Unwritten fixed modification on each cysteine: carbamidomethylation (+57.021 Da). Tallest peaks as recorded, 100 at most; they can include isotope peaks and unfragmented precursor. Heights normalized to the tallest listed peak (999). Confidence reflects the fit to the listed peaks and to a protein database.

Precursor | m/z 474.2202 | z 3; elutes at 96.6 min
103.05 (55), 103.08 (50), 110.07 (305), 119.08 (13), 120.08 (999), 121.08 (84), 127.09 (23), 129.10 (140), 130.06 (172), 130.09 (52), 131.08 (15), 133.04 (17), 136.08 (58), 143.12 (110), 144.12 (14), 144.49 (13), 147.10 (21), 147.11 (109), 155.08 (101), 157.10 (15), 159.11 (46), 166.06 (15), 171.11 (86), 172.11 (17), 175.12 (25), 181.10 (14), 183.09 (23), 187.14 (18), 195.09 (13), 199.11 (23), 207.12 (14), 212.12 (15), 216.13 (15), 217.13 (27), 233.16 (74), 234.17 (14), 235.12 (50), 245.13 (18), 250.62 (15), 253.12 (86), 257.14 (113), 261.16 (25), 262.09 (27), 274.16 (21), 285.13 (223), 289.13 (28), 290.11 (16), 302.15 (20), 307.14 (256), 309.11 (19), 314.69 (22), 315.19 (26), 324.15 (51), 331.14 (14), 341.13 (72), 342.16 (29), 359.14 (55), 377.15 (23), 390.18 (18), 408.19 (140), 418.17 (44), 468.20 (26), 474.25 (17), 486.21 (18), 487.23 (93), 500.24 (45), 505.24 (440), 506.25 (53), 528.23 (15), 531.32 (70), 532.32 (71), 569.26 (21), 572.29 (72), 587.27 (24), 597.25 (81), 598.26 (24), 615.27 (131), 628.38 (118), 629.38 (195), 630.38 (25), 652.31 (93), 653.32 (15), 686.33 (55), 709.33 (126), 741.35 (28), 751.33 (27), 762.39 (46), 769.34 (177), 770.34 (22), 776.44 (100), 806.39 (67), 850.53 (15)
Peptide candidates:
1. HFGWSPGFPTCK, secure
Molecular formula: C67H89N17O16S; Mass error: -0.4 ppm; Measured neutral mass: 1419.639 Da; Peptide ends: one end was not made by the enzyme; Residues the ladder does not order: H1-F2
Ions assigned: [(110.07, "imm(H)"), (120.08, "imm(F)"), (121.08, "imm(F) isotope"), (127.09, "int PG-CO"), (129.10, "y1-H2O"), (130.09, "y1-NH3"), (133.04, "imm(C(cam))"), (147.11, "y1"), (155.08, "int PG"), (171.11, "int PT-CO"), (181.10, "int PT-H2O"), (199.11, "int PT"), (217.13, "int FP-CO"), (245.13, "int FP"), (253.12, "y4++"), (257.14, "a2"), (262.09, "int TC"), (285.13, "b2"), (289.13, "y2-H2O"), (290.11, "y2-NH3"), (302.15, "int PGF"), (307.14, "y2"), (324.15, "b3-H2O"), (331.14, "int GWS"), (341.13, "int PTC-H2O"), (342.16, "b3"), (359.14, "int PTC"), (390.18, "y3-H2O"), (408.19, "y3"), (487.23, "y4-H2O"), (500.24, "a4"), (505.24, "y4"), (506.25, "y4 isotope"), (528.23, "b4"), (587.27, "a5"), (615.27, "b5"), (652.31, "y5"), (653.32, "y5 isotope"), (709.33, "y6"), (741.35, "a7"), (751.33, "b7-H2O"), (769.34, "b7"), (770.34, "b7 isotope"), (806.39, "y7")]

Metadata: Proteolysis: trypsin. The instrument was Q Exactive Plus.